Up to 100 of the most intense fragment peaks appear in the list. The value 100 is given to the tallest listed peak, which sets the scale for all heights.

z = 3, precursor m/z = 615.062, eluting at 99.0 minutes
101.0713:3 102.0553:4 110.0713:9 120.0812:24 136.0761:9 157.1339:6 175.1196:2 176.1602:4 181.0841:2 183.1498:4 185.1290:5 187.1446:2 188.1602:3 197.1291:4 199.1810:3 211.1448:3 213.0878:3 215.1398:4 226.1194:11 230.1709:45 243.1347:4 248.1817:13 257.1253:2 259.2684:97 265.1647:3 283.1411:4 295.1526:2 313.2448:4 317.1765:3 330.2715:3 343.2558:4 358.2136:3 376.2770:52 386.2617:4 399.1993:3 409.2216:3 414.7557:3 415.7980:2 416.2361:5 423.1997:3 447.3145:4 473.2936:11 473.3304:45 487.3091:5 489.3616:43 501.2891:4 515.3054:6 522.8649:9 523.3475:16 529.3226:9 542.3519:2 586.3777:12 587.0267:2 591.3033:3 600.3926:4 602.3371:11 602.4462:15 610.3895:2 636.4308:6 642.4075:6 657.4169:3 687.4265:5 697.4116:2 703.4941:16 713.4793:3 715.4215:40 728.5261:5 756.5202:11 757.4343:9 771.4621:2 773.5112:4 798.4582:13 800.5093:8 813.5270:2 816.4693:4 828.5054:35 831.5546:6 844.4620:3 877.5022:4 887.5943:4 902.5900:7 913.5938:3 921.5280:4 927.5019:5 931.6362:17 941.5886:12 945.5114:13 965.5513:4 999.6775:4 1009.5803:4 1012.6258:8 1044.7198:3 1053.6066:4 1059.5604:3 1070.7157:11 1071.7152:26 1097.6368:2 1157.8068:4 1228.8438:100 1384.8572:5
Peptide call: DK(tmt)LELIAQTLLK(tmt) (99%)
Elemental formula: C79[13C]8H153N17[15N]2O23
Calculated mass: 1842.1596 Da
Backbone bonds with an ion: 10 of 11
Protein match: ATP-dependent zinc metalloprotease FtsH (ftsH, P37476)
Location: 577-588
Species: Bacillus subtilis
Assigned peaks:
* 101.07 = immonium Q
* 102.06 = immonium E
* 230.17 = intact tag
* 358.21 = b4++
* 376.28 = y1
* 414.76 = b5++
* 473.29 = b2
* 489.36 = y2
* 586.38 = b3
* 600.39 = internal-K(tmt)LE
* 602.45 = y3
* 687.43 = a4
* 697.41 = b4-H2O
* 703.49 = y4
* 713.48 = internal-K(tmt)LEL
* 715.42 = b4
* 800.51 = a5
* 828.51 = b5
* 831.55 = y5
* 902.59 = y6
* 913.59 = a6
* 941.59 = b6
* 1012.63 = b7

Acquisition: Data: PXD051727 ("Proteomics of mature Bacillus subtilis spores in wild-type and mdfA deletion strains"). Material from Bacillus subtilis PY79 was analysed. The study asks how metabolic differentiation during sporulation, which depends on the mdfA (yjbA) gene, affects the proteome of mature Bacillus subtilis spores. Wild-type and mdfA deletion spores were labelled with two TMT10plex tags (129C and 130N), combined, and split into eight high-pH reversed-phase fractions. The sample: strain: PY79; material: mature spores; extract: high pH reversed-phase peptide fraction; fraction: 6. Proteins were subjected to digestion with trypsin. The instrument used was Orbitrap Fusion.